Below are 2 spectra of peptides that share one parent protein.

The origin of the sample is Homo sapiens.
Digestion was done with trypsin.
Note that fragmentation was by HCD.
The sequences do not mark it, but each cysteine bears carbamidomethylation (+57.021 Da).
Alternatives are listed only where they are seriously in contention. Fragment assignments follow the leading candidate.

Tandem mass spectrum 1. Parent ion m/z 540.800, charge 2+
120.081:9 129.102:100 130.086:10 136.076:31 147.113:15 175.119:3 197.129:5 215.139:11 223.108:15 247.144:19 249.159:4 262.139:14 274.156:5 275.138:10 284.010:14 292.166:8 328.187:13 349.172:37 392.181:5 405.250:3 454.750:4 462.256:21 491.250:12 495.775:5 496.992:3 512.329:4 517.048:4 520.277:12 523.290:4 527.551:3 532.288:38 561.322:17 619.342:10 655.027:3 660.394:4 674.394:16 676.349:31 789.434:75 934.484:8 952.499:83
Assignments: 147.113: y1 +K, 262.139: y2 +N(deam), 349.172: y3 +S, 462.256: y4 +I, 561.322: y5 +V, 676.349: y6 +D, 789.434: y7 +L, 952.499: y8 +Y, 292.166: b2 +KY, 405.250: b3 +L, 520.277: b4 +D, 619.342: b5 +V, 934.484: b8 +ISN(deam), 129.102: y1-H2O, 130.086: y1-NH3, 274.156: b2-H2O, 275.138: b2-NH3, 532.288: prec-NH3^2, 328.187: int. LDV, 392.181: int. YLD, 491.250: int. YLDV, 136.076: imm(Y)
What it could be:
* KYLDVISN(deam)K | 99%

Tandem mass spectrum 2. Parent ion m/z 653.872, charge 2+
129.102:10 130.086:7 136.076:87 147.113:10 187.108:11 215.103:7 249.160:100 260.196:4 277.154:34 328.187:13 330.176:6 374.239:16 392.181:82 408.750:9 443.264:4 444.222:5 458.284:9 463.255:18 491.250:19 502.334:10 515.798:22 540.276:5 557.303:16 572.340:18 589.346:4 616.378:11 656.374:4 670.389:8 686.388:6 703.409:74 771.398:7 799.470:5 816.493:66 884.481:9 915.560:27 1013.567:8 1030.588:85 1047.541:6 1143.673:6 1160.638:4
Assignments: 147.113: y1 +K, 260.196: y2 +I, 374.239: y3 +N, 502.334: y4 +K, 616.378: y5 +N, 703.409: y6 +S, 816.493: y7 +I, 408.750: y7^2, 915.560: y8 +V, 458.284: y8^2, 1030.588: y9 +D, 515.798: y9^2, 1143.673: y10 +L, 572.340: y10^2, 277.154: b2 +YL, 392.181: b3 +D, 491.250: b4 +V, 1047.541: b9, 1160.638: b10 +I, 129.102: y1-H2O, 130.086: y1-NH3, 686.388: y6-NH3, 799.470: y7-NH3, 1013.567: y9-NH3, 249.160: a2, 463.255: a4, 187.108: int. DV-CO, 215.103: int. DV, 328.187: int. LDV, 330.176: int. SNK, 443.264: int. ISNK, 444.222: int. SNKN, 136.076: imm(Y)
What it could be:
* YLDVISNKNIK | 99%

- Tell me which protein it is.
  KH domain-containing, RNA-binding, signal transduction-associated protein 2 (KHDRBS2, Q5VWX1).

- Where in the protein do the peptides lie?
  KYLDVISNK (48-56), YLDVISNKNIK (49-59).

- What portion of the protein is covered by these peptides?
  Residues covered: 12; residues in the protein: 349; coverage: 3%.